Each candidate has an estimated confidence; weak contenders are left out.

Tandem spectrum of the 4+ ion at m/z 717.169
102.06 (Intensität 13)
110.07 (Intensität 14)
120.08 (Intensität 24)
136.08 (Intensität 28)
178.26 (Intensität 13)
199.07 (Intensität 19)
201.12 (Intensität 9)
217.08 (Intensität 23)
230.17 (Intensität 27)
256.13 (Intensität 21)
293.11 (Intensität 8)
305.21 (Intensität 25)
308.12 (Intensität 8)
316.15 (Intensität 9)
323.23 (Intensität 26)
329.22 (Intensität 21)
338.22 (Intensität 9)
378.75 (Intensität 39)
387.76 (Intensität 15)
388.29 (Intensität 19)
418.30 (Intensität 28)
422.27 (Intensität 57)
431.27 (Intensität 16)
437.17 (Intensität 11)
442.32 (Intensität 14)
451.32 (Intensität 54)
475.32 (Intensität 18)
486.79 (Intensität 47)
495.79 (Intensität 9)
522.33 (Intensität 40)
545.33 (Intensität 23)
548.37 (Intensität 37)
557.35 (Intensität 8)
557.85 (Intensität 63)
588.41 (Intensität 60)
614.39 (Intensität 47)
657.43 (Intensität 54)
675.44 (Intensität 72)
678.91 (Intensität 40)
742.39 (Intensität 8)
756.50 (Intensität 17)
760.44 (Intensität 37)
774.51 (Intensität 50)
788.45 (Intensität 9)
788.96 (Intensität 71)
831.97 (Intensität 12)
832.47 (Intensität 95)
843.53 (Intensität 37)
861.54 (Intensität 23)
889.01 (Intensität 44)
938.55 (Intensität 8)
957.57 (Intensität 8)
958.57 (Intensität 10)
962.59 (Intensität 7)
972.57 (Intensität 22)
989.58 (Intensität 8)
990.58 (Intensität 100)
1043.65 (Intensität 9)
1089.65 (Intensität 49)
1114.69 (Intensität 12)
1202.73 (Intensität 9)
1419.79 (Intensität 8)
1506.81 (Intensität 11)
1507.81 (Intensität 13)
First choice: (+304.21)-IGLSVSEVISGYEIAC(+57.02)K(+304.21)K(+304.21)
P(correct): 99%
PTMs: a TMTpro tag on the N-terminus, carbamidomethylation on C16, a TMTpro tag on K17 and a TMTpro tag on K18; Matched intensity: 70%; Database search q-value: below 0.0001
Ion assignments: 102.06 is immonium E, 136.08 is immonium Y, 199.07 is internal-SE-H2O, 201.12 is internal-LS, 217.08 is internal-SE, 293.11 is internal-YE, 305.21 is intact tag, 308.12 is internal-SGY, 316.15 is internal-VSE, 418.30 is b1, 437.17 is internal-SGYE, 442.32 is y2 2+, 451.32 is y1, 475.32 is b2, 522.33 is y3 2+, 557.85 is y4 2+, 588.41 is b3, 614.39 is y5 2+, 657.43 is b4-H2O, 675.44 is b4, 678.91 is y6 2+, 756.50 is b5-H2O, 760.44 is y7 2+, 774.51 is b5, 788.96 is y8 2+, 832.47 is y9 2+, 843.53 is b6-H2O, 861.54 is b6, 889.01 is y10 2+, 938.55 is y11 2+, 972.57 is b7-H2O, 990.58 is b7, 1043.65 is y3, 1089.65 is b8, 1114.69 is y4, 1202.73 is b9

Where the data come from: Sample source (organism): Mus musculus. Recorded for this sample: material: heart. For digestion, trypsin was used. The instrument in this experiment was Orbitrap Fusion Lumos; ions were fragmented by HCD.